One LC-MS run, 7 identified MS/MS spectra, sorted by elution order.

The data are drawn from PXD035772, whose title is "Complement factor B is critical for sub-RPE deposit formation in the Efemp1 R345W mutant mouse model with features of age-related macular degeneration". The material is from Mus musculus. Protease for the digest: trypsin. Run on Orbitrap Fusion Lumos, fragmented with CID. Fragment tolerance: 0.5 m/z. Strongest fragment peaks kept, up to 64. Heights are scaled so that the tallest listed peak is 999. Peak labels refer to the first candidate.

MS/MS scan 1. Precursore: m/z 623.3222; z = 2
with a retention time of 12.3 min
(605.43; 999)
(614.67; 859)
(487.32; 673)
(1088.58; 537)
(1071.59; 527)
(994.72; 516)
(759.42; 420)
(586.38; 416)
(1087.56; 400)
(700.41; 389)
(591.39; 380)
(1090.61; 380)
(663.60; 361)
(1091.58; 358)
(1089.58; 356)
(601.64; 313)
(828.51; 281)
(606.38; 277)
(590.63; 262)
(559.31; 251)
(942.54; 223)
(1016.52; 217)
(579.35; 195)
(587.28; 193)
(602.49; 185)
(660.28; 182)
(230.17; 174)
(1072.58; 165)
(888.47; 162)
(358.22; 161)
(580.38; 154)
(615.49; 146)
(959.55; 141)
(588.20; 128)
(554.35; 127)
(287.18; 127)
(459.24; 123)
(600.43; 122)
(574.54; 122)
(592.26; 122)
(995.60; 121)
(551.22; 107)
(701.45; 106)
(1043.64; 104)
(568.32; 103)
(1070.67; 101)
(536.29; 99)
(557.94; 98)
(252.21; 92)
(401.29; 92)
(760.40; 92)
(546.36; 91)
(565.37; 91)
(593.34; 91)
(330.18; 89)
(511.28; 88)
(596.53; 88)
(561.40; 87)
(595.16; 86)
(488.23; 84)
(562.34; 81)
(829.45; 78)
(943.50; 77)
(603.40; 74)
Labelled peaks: 287.18 [b1 or y2-NH3] | 358.22 [b2] | 459.24 [a3] | 487.32 [b3] | 488.23 [b3 13C] | 546.36 [y4] | 568.32 [b4-H2O] | 586.38 [b4] | 587.28 [b4 13C] | 614.67 [parent-H2O++] | 660.28 [y5] | 700.41 [b5] | 701.45 [b5 13C] | 759.42 [y6] | 760.40 [y6 13C] | 828.51 [b6] | 829.45 [b6 13C] | 888.47 [y7] | 942.54 [b7] | 943.50 [b7 13C] | 959.55 [y8] | 1071.59 [b8] | 1072.58 [b8 13C]
Peptide: [TMT6plex]-GAEVNQNER
Conf.: 0.99
Modifications: a TMT 6/10/11-plex tag on the N-terminus | Error: -1.1 ppm | Share of listed intensity explained: 40% | Organism: Mus musculus

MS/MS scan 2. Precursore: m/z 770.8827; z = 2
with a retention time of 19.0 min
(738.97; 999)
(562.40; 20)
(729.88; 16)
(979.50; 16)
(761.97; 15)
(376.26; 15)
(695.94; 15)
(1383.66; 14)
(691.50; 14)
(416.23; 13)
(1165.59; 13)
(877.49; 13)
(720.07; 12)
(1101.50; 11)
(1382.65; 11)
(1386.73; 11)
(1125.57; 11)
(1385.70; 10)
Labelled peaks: 416.23 [b2] | 562.40 [y3] | 691.50 [y4] | 979.50 [b7] | 1165.59 [b9]
Peptide: [TMT6plex]-GEM[Oxidation]TGEEGEK[TMT6plex]
Conf.: 0.90
Modifications: a TMT 6/10/11-plex tag on the N-terminus, oxidation on M3 and a TMT 6/10/11-plex tag on K10 | Error: +1.0 ppm | Share of listed intensity explained: 6% | Organism: Mus musculus

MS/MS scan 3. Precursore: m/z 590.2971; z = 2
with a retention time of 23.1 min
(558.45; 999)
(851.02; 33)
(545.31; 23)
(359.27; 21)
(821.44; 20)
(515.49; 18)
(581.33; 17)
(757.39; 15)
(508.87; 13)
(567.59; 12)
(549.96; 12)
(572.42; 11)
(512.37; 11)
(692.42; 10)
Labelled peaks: 545.31 [y5]
Peptide: [TMT6plex]-EM[Oxidation]EGELAR
Conf.: 0.90
Modifications: a TMT 6/10/11-plex tag on the N-terminus and oxidation on M2 | Error: -0.7 ppm | Share of listed intensity explained: 2% | Organism: Mus musculus

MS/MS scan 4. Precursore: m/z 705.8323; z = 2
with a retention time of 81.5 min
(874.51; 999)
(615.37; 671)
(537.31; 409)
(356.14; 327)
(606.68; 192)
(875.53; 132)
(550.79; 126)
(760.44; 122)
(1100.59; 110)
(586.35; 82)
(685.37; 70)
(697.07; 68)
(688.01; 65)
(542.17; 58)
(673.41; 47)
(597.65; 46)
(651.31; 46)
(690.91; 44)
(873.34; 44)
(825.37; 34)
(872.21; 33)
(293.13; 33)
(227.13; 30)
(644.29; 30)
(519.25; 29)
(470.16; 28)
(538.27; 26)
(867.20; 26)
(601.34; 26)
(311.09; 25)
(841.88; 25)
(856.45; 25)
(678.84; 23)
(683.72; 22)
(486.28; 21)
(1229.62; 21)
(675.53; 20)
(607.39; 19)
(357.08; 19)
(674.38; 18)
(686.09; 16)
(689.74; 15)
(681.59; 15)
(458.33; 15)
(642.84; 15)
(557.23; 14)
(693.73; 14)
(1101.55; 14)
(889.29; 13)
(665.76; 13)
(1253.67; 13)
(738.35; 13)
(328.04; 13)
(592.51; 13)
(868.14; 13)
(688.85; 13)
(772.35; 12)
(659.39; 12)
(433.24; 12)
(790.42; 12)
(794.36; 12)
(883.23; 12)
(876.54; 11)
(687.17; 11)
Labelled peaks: 293.13 [y2-H2O] | 311.09 [y2] | 519.25 [y4-H2O] | 537.31 [y4] | 538.27 [y4 13C] | 586.35 [b3] | 651.31 [y5] | 673.41 [b4] | 674.38 [b4 13C] | 697.07 [parent-H2O++] | 760.44 [b5] | 825.37 [y7] | 856.45 [b6-H2O] | 874.51 [b6] | 875.53 [b6 13C] | 1100.59 [b8] | 1101.55 [b8 13C] | 1229.62 [b9]
Peptide: [TMT6plex]-DLQSSNPEEY
Conf.: 0.99
Modifications: a TMT 6/10/11-plex tag on the N-terminus | Error: -0.9 ppm | Share of listed intensity explained: 50% | Organism: Mus musculus

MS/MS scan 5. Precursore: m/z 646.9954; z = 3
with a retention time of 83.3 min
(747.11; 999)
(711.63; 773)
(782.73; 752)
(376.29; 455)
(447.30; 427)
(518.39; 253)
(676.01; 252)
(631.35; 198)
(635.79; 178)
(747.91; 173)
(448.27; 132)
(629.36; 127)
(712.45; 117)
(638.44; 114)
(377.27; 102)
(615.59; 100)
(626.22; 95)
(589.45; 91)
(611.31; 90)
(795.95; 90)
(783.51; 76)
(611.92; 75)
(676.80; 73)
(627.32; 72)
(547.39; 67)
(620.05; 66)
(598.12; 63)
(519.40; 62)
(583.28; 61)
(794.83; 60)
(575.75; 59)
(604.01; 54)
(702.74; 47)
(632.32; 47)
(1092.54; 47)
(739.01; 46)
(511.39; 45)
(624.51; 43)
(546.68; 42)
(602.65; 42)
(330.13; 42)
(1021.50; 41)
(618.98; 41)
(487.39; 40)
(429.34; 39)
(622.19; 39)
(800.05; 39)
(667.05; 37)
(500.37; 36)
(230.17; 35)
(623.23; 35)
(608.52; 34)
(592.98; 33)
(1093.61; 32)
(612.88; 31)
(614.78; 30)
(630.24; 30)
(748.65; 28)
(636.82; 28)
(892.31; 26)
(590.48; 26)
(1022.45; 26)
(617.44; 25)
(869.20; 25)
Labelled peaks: 376.29 [y1] | 377.27 [y1 13C] | 429.34 [y2-H2O] | 447.30 [y2] | 448.27 [y2 13C] | 487.39 [b3] | 500.37 [y3-H2O] | 511.39 [b7++] | 518.39 [y3] | 519.40 [y3 13C] | 589.45 [y4] | 590.48 [y4 13C] | 611.31 [b9++] | 676.01 [b10++] | 711.63 [b11++] | 747.11 [b12++] | 782.73 [b13++] | 892.31 [b6] | 1021.50 [b7] | 1022.45 [b7 13C] | 1092.54 [b8] | 1093.61 [b8 13C]
Peptide: [TMT6plex]-SAVEEM[Oxidation]EAEEAAAK[TMT6plex]
Conf.: 0.90
Modifications: a TMT 6/10/11-plex tag on the N-terminus, oxidation on M6 and a TMT 6/10/11-plex tag on K14 | Error: -0.7 ppm | Share of listed intensity explained: 64% | Organism: Mus musculus

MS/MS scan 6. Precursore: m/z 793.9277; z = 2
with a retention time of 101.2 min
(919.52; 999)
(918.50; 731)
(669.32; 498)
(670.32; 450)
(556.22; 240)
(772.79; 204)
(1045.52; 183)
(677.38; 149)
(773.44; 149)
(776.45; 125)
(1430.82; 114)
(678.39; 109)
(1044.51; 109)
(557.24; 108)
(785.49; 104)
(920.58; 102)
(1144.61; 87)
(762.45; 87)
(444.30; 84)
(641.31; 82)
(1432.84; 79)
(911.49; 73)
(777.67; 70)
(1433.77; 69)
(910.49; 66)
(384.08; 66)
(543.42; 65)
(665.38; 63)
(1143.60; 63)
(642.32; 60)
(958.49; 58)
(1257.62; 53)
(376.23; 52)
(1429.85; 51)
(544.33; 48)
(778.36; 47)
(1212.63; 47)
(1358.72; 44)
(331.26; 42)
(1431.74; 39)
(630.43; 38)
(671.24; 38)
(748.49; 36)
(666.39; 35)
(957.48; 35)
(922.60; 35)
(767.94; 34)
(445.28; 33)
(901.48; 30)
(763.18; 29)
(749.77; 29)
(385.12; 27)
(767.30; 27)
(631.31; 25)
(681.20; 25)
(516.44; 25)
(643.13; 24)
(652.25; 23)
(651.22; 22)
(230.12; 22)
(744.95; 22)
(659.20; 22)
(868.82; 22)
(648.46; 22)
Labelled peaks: 331.26 [b1] | 376.23 [y1] | 444.30 [b2] | 445.28 [b2 13C] | 543.42 [b3] | 630.43 [b4] | 648.46 [y3-NH3] | 665.38 [y3] | 666.39 [y3 13C] | 776.45 [y4-H2O or b5-NH3] | 922.60 [b6] | 957.48 [y5] | 1044.51 [y6] | 1143.60 [y7]
Peptide: [TMT6plex]-TLVSYEC[Carbamidomethyl]EK[TMT6plex]
Conf.: 0.90
Modifications: a TMT 6/10/11-plex tag on the N-terminus, carbamidomethylation on C7 and a TMT 6/10/11-plex tag on K9 | Error: -1.2 ppm | Share of listed intensity explained: 12% | Organism: Mus musculus

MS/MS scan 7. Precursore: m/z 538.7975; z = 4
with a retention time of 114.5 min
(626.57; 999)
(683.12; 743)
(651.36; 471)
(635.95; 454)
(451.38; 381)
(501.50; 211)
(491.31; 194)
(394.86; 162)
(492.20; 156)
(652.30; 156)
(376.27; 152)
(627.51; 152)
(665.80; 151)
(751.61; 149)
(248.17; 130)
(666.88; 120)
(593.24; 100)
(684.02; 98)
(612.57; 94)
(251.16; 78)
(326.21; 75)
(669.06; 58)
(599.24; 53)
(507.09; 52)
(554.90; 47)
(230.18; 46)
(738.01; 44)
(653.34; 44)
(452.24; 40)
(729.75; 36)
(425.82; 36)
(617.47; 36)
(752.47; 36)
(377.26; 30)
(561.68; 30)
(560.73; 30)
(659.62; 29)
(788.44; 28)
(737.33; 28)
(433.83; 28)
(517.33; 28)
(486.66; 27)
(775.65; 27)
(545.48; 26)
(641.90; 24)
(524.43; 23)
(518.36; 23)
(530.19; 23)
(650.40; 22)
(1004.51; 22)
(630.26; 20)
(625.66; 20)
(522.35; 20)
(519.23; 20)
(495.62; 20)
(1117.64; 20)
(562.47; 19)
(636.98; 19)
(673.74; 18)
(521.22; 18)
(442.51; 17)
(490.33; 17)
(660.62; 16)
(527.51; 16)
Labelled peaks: 376.27 [y1] | 377.26 [y1 13C] | 394.86 [y5++ or b6++] | 517.33 [y7++] | 683.12 [y10++ or b11++]
Peptide: [TMT6plex]-ESGATIPSFMNTIPTK[TMT6plex]
Conf.: 0.85
Modifications: a TMT 6/10/11-plex tag on the N-terminus and a TMT 6/10/11-plex tag on K16 | Error: -2.0 ppm | Share of listed intensity explained: 17% | Organism: Mus musculus